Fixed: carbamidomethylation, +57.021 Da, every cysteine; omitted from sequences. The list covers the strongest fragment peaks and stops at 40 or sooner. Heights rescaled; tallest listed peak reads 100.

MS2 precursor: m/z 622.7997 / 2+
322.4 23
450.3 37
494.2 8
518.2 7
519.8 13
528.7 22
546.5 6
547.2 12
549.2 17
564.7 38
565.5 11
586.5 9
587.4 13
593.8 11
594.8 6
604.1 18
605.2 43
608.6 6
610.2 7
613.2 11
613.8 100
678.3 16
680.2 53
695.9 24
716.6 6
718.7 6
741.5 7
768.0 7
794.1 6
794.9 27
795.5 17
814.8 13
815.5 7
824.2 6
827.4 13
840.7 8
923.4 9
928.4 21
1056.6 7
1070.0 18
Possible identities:
* GMQTFMVQFR: 99%
Molecular formula: C55H85N15O14S2
Calculated mass: 1243.5842 Da
Precursor error: +0.5 ppm
Explained intensity: 49%
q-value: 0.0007
Protein's organism: Trichococcus patagoniensis
Neutral mass: 1243.585 Da
Order not shown by the fragments: G1-M2, F9-R10
Fragment assignments: 450.3 [y3]; 519.8 [y8-H2O^2]; 528.7 [y8^2]; 547.2 [b5-H2O]; 549.2 [y4]; 613.8 [parent-H2O^2]; 678.3 [b6-H2O]; 680.2 [y5]; 795.5 [b7]; 827.4 [y6]; 923.4 [b8]; 928.4 [y7]; 1056.6 [y8]

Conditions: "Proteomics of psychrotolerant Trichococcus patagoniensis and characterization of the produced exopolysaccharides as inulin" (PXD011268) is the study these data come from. The sample derives from Trichococcus patagoniensis. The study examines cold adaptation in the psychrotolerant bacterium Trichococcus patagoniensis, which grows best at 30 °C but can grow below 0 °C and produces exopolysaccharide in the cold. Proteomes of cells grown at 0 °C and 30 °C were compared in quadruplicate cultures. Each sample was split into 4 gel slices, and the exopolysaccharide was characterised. Sample conditions: strain: DSM 18806T; material: cells; treatment: growth at 30 °C; extract: French press lysate, in-gel tryptic digest; fraction: gel slice b. Digestion protease: trypsin. Acquisition details: instrument LTQ Orbitrap, fragmentation CID. Expect fragment mass errors of up to 0.5 m/z.